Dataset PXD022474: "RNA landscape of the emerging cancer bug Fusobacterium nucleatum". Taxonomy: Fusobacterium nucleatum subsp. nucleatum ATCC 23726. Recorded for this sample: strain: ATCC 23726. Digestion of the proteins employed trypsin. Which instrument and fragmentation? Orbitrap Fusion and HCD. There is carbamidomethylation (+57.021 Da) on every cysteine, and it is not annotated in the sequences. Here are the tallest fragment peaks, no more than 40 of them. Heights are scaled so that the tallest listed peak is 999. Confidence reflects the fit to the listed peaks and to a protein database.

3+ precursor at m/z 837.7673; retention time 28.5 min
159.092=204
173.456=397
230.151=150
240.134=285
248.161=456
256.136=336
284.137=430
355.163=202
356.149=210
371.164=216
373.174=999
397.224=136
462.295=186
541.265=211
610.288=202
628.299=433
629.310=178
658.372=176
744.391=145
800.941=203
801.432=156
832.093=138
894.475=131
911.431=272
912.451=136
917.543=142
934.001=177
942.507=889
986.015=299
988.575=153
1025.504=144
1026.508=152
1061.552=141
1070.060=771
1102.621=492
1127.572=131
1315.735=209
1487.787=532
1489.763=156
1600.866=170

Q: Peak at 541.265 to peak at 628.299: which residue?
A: Between the peaks lies a gap of 87.034, matching serine (S), for which the residue mass is 87.032.

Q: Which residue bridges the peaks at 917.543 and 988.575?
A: The spacing of 71.032 matches alanine (A), whose residue mass is 71.037.

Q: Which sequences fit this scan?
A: KEDPASPWLGDNVNAGRLQ[Deamidated]TLTK [highly likely]

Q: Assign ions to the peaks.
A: 248.161 -> y2, 462.295 -> y4, 917.543 -> y8, 988.575 -> y9, 1102.621 -> y10, 1315.735 -> y12, 658.372 -> y12 2+, 1487.787 -> y14, 744.391 -> y14 2+, 1600.866 -> y15, 800.941 -> y15 2+, 942.507 -> y17 2+, 986.015 -> y18 2+, 1070.060 -> y20 2+, 1127.572 -> y21 2+, 373.174 -> b3, 541.265 -> b5, 628.299 -> b6, 911.431 -> b8, 1025.504 -> b19 2+, 934.001 -> y17-NH3 2+, 1061.552 -> y20-NH3 2+, 240.134 -> b2-H2O, 355.163 -> b3-H2O, 356.149 -> b3-NH3, 610.288 -> b6-H2O, 230.151 -> a2, 832.093 -> precursor-NH3 3+, 397.224 -> int PWL, 159.092 -> immonium W

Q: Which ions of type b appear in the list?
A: b3, b5, b6, b8 and b19.